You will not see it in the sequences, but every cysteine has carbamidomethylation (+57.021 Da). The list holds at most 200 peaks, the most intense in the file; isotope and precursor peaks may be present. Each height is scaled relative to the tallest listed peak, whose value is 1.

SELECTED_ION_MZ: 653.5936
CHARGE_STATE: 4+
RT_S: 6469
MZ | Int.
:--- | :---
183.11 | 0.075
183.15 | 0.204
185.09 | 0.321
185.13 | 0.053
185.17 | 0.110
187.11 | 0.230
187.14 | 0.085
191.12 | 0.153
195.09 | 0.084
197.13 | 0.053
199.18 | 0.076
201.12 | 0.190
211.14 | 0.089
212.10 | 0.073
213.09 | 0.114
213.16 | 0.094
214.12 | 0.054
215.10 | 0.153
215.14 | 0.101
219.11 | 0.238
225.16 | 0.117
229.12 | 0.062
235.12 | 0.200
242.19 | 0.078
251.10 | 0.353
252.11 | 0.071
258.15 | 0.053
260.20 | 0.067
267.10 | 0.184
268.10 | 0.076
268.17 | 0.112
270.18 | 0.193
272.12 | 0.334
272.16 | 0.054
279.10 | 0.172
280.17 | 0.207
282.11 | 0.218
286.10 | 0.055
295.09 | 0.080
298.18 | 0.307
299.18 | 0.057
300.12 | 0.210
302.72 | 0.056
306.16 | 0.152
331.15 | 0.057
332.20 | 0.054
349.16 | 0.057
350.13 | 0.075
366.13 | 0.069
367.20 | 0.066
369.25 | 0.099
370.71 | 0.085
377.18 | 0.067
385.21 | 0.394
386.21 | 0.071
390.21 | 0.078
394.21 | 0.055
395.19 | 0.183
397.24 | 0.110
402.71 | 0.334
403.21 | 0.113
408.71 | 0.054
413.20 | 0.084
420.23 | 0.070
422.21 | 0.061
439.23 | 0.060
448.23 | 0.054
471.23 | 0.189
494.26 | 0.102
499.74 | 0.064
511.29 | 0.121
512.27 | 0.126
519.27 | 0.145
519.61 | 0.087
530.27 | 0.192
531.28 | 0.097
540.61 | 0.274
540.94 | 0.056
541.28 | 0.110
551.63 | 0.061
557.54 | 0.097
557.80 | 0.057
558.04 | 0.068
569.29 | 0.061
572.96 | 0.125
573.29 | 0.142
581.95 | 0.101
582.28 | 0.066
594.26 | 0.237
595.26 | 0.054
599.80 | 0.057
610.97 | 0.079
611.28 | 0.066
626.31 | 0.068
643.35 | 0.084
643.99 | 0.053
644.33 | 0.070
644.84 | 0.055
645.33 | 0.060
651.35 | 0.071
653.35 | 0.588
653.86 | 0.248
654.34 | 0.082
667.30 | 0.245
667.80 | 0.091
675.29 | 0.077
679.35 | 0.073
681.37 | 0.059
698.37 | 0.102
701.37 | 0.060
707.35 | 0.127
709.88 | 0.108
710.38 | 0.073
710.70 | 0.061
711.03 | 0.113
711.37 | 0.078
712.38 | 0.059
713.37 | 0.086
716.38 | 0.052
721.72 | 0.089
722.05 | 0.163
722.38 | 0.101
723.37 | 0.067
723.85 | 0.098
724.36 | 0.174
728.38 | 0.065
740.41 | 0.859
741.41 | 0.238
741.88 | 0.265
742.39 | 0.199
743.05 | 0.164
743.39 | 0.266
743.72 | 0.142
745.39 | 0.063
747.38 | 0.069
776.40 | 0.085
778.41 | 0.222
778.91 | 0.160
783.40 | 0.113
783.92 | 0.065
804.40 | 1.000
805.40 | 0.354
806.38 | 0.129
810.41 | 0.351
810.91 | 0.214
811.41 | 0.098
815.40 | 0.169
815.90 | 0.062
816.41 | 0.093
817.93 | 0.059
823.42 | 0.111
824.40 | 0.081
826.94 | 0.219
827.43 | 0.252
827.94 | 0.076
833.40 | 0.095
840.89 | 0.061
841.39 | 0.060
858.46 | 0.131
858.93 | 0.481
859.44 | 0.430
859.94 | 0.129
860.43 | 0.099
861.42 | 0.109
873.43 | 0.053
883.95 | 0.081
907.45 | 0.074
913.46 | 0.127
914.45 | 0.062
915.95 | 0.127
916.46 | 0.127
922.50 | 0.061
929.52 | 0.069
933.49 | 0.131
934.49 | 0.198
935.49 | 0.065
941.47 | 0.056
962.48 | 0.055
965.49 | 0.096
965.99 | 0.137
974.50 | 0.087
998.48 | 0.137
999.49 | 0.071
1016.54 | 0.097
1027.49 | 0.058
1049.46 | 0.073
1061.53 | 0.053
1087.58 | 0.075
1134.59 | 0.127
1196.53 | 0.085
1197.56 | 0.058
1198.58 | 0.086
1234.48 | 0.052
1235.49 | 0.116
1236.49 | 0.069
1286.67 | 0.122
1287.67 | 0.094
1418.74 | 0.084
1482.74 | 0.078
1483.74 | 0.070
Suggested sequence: LGVDPSLVNPHGGAVSIGHPIGM(+15.99)SGAR
Estimated confidence: 0.99
Close rivals: none in contention
Modifications: oxidation on M23
Formula: C112H183N35O35S
Calculated monoisotopic mass: 2610.3337 Da
Mass error: +4.5 ppm
Explained intensity: 53%
Backbone bonds with an ion: 17 of 26
Species: Caenorhabditis elegans
Stretches of unproven order: L1-V3, G13-V15, S16-I17, G22-M23, S24-R27
Marked peaks: [(804.40, "y8"), (740.41, "y8-CH4SO"), (858.93, "y18²⁺"), (859.44, "y18²⁺+i"), (385.21, "b4"), (805.40, "y8+i"), (810.41, "y17²⁺"), (272.12, "int(GVD)"), (402.71, "y8²⁺"), (298.18, "int(PSL)"), (540.61, "y17³⁺"), (743.39, "y23³⁺+i"), (741.88, "y16²⁺"), (827.43, "b18-NH3²⁺"), (741.41, "y8-CH4SO+i"), (594.26, "y6"), (778.41, "y17-CH4SO²⁺"), (826.94, "b18-H2O²⁺"), (282.11, "int(DPS-H2O)"), (810.91, "y17²⁺+i"), (300.12, "int(DPS)"), (280.17, "int(PSL-H2O)"), (742.39, "b16-NH3²⁺"), (934.49, "y10-CH4SO"), (270.18, "b3"), (530.27, "y6-CH4SO"), (471.23, "y9²⁺"), (743.05, "y23³⁺"), (778.91, "y17-CH4SO²⁺+i"), (519.27, "int(PHGGAV)"), (573.29, "y18³⁺+i"), (998.48, "y10"), (965.99, "y20²⁺+i"), (933.49, "y20-CH4SO²⁺"), (859.94, "y18²⁺+2i"), (707.35, "y7"), (915.95, "y19²⁺"), (572.96, "y18³⁺"), (511.29, "int(PSLVN)"), (403.21, "y8²⁺+i"), (711.03, "y22³⁺+i"), (268.17, "int(PIG)"), (397.24, "int(PSLV)"), (709.88, "y16-CH4SO²⁺"), (698.37, "b15-H2O²⁺"), (811.41, "y17²⁺+2i"), (531.28, "y6-CH4SO+i"), (965.49, "y20²⁺"), (713.37, "y15²⁺"), (370.71, "y8-CH4SO²⁺"), (643.35, "y7-CH4SO"), (413.20, "int(DPSL)"), (1418.74, "y16-CH4SO"), (883.95, "y19-CH4SO²⁺"), (610.97, "y19³⁺"), (390.21, "y4"), (711.37, "y22³⁺+2i"), (242.19, "a3"), (1482.74, "y16"), (827.94, "b18-NH3²⁺+i"), (907.45, "y19-NH3²⁺"), (710.38, "y16-CH4SO²⁺+i"), (252.11, "int(HGG)"), (999.49, "y10+i"), (386.21, "b4+i"), (1483.74, "y16+i"), (644.33, "y20³⁺+i"), (367.20, "b4-H2O"), (935.49, "y10-CH4SO+i"), (499.74, "y10²⁺"), (569.29, "b6"), (710.70, "y22³⁺"), (439.23, "y9-CH4SO²⁺"), (681.37, "y15-CH4SO²⁺"), (599.80, "y12²⁺"), (349.16, "int(NPH)"), (299.18, "int(PSL)+i"), (540.94, "y17³⁺+i"), (941.47, "y9"), (595.26, "y6+i"), (448.23, "int(VNPH)"), (258.15, "int(AVS)"), (643.99, "y20³⁺")]

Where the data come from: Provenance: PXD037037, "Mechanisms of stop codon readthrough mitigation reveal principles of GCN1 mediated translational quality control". Species in the dataset: Caenorhabditis elegans and Homo sapiens. The digesting enzyme was trypsin. These are HCD spectra acquired on Q Exactive HF.